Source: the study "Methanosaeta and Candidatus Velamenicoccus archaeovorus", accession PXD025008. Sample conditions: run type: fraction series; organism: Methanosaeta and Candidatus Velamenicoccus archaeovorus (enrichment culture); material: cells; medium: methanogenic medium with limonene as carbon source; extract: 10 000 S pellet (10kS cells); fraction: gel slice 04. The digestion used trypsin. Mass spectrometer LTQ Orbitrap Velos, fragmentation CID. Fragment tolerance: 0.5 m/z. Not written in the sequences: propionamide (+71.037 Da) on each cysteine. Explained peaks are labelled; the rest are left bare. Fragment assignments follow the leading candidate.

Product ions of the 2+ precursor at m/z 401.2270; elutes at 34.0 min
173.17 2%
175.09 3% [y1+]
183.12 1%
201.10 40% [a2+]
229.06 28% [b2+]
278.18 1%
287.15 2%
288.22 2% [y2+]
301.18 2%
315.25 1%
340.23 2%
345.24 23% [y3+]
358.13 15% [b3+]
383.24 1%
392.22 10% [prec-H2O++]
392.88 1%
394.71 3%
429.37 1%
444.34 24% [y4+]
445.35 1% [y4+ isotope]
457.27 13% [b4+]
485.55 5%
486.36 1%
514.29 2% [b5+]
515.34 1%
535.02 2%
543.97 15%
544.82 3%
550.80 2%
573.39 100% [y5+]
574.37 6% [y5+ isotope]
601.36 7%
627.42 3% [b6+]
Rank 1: DIEVGIR 99%
Modifications: none | Elemental formula: C34H60N10O12 | Theoretical neutral mass: 800.4392 Da | Explained intensity: 83% | Bonds covered: 5 of 6 | Observed mass: 800.439 Da | Order not fixed by the main ion series: D1-I2